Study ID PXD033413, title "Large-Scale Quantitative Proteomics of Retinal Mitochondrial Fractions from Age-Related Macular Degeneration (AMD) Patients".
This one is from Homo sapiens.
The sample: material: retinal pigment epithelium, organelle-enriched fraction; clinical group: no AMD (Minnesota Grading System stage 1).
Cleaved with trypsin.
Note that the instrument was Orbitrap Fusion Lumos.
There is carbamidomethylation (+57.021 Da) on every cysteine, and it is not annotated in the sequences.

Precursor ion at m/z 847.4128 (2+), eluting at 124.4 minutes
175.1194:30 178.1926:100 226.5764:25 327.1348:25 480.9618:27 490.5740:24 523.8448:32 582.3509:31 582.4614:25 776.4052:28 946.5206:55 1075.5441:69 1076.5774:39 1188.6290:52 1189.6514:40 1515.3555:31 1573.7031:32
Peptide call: SAMSEIEGIQSLICR
Confidence in the match: 90%
Runners-up: none close
Modifications: only the fixed ones | Theoretical neutral mass: 1692.8175 Da | Error: -3.8 ppm | Explained intensity: 35% | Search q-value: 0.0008 | From protein: Rho guanine nucleotide exchange factor 18 (ARHGEF18, Q6ZSZ5) | Position in protein: 874-888 | Protein's organism: Homo sapiens | Neutral mass: 1692.811 Da | Order not shown by the fragments: S1-E5, G8-I9, Q10-C14
Matched peaks: 175.12 [y1] | 776.41 [y6] | 946.52 [y8] | 1075.54 [y9] | 1188.63 [y10]